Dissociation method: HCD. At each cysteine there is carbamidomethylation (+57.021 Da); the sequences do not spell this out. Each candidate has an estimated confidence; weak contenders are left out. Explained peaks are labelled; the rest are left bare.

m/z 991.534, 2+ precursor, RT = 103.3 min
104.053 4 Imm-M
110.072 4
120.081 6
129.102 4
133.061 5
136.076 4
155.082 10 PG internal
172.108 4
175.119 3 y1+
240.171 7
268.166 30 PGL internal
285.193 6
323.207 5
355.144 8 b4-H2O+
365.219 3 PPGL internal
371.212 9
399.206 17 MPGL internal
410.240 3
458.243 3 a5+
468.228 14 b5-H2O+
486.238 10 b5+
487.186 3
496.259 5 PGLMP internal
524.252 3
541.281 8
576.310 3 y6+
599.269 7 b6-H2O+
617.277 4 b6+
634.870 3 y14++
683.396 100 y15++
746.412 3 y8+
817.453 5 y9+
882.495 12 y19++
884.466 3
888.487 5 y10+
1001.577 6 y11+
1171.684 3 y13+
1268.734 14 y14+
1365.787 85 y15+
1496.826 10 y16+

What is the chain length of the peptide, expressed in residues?
Residues: 21.

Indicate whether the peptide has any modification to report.
No, nothing to report.

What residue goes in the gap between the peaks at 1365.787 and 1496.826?
Gap: 131.039 | Match: methionine (M) | Residue mass: 131.040

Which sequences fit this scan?
  SMPGLMPPGLLAAAVSGLGSR: almost certain

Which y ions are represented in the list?
y1, y6, y8, y9, y10, y11, y13, y14, y15, y16 and y19.

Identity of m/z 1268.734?
The identity of the m/z 1268.734 peak is y14+: the last 14 residues (PGLLAAAVSGLGSR), charge 1+.

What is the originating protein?
Interferon regulatory factor 2-binding protein 1 (IRF2BP1, Q8IU81), residues 157 to 177.